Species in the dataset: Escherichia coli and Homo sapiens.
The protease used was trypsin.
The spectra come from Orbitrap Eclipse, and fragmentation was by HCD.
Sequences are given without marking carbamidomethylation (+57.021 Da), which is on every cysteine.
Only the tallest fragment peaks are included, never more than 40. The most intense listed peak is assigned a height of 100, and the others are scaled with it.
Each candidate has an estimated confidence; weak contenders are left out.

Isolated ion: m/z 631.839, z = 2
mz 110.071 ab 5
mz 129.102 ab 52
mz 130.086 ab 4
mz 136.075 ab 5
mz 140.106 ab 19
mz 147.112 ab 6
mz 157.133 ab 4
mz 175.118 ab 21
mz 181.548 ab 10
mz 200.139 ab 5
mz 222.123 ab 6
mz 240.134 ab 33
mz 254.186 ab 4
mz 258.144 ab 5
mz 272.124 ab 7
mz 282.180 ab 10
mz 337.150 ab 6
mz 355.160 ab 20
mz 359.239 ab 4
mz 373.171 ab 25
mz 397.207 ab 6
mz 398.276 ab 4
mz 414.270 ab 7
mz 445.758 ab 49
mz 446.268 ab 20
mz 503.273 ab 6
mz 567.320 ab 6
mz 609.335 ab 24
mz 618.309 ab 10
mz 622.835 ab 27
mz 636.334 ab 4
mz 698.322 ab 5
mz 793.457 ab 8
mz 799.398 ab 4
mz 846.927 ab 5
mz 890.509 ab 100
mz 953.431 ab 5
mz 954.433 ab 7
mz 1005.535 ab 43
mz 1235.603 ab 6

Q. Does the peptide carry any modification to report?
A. Yes, modified as follows: propionylation on K5.

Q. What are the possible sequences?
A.
* EKDPK(+56.03)YSALR: 90%

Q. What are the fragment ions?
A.
* 136.075 = Y immonium
* 175.118 = y1
* 240.134 = b2-H2O
* 254.186 = int PK(+56.03)-CO
* 258.144 = b2
* 282.180 = int PK(+56.03)
* 355.160 = b3-H2O
* 359.239 = y3
* 373.171 = b3
* 397.207 = int DPK(+56.03)
* 445.758 = y7++
* 446.268 = y4
* 503.273 = y8++
* 567.320 = y9++
* 609.335 = y5
* 622.835 = precursor-H2O++
* 636.334 = b5-H2O
* 793.457 = y6
* 799.398 = b6-H2O
* 890.509 = y7
* 1005.535 = y8

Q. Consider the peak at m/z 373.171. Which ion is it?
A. Identity of m/z 373.171: b3 - the first 3 residues (EKD), charge 1+.

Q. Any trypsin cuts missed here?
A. 1; cleavage was missed after K2.

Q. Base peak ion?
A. At m/z 890.509: y7, corresponding to the last 7 residues (PKYSALR), charge 1+.

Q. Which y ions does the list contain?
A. y1, y3, y4, y5, y6, y7, y8 and y9.